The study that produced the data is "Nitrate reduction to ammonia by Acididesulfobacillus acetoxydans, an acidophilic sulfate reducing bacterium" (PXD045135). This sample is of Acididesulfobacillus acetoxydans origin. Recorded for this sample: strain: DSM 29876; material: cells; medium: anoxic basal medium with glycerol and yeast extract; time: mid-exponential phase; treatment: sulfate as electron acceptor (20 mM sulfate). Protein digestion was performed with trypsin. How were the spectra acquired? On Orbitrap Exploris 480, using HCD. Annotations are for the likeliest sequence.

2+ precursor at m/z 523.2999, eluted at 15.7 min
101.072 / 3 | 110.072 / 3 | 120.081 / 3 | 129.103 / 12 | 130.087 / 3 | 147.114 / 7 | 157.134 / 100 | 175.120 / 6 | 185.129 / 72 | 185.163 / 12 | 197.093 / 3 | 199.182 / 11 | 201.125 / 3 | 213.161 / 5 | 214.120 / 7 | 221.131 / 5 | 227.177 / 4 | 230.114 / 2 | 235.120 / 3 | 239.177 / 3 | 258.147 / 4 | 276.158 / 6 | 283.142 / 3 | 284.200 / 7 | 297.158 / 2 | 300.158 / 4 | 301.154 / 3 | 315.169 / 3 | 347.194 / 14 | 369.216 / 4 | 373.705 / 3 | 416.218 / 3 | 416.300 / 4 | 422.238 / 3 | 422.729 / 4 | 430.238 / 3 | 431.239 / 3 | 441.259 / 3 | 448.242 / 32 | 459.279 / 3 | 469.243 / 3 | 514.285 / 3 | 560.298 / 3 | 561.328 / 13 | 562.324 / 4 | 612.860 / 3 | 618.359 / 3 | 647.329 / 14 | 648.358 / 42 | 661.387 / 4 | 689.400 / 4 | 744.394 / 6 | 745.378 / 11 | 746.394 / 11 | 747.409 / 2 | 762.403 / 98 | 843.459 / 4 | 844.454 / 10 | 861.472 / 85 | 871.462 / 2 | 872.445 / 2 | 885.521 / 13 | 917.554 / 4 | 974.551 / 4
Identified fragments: y1-18 = 129.103, y1-17 = 130.087, y1 = 147.114, a2 = 157.134, b2 = 185.129, internal SI = 201.125, internal LV = 213.161, internal VN = 214.120, y2-18 = 258.147, y2 = 276.158, internal VNS-18 = 283.142, b3 = 284.200, internal NSI-18 = 297.158, internal VNS = 301.154, internal NSI = 315.169, y3 = 347.194, internal NSIT = 416.218, y8-18(2+) = 422.238, y8-17(2+) = 422.729, y8(2+) = 431.239, y4 = 448.242, y5 = 561.328, y6 = 648.358, y7-18 = 744.394, y7-17 = 745.378, y7 = 762.403, y8-18 = 843.459, y8-17 = 844.454, y8 = 861.472, y9 = 974.551
Peptide: ALVNSITAEK
Certainty: 99%
Elemental formula: C45H80N12O16; Calculated mass: 1044.5815 Da; Mass error: +3.6 ppm; Intensity explained: 78%; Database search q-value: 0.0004; Organism: Acididesulfobacillus acetoxydans; Order taken from the database: none
Likely co-fragmented peptide: ADIVSHFTR (2+), giving y1 = 175.120, b3 = 300.158, y4 = 560.298, y5 = 647.329, y6 = 746.394